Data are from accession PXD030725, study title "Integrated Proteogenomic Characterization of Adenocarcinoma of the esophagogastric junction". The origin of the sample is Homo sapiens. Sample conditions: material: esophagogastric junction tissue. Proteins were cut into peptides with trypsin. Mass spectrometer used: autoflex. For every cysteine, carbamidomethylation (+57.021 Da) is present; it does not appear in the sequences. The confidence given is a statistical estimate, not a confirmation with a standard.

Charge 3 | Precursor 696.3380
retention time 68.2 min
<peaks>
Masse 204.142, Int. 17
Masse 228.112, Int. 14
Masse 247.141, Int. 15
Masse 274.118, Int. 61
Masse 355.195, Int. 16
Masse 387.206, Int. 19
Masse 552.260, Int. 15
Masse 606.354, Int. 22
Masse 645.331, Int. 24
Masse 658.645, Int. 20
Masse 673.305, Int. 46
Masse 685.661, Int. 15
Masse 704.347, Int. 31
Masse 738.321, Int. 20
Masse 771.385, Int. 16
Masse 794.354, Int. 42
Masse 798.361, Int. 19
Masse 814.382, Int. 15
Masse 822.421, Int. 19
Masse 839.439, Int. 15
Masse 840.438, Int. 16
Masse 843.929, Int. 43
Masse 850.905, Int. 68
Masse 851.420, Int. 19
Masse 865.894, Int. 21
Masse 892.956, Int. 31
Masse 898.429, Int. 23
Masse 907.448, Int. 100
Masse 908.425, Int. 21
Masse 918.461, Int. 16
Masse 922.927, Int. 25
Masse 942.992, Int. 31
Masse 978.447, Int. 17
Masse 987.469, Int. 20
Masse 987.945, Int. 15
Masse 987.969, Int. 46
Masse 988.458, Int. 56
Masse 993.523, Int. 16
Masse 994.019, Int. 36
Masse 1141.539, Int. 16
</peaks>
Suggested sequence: ICLLLEHLCHYFDEPK (probable)
Modified residues: only the fixed ones | Theoretical neutral mass: 2086.0016 Da | Error: -4.5 ppm | Share of listed intensity explained: 48% | Backbone bonds with an ion: 6 of 15 | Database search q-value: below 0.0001 | Organism: Homo sapiens | Precursor neutral mass: 2085.992 Da | Order taken from the database: L5-E6, H7-H10, Y11-K16
Interpreted peaks: 274.118 -> b2 | 355.195 -> y3-H2O | 387.206 -> b3 | 645.331 -> b10++ | 658.645 -> y15+++ | 673.305 -> y10++ | 794.354 -> y12++ | 798.361 -> y6 | 850.905 -> y13++ | 898.429 -> y14-H2O++ | 907.448 -> y14++ | 978.447 -> y15-H2O++ | 987.469 -> y15++ | 987.969 -> y15++ isotope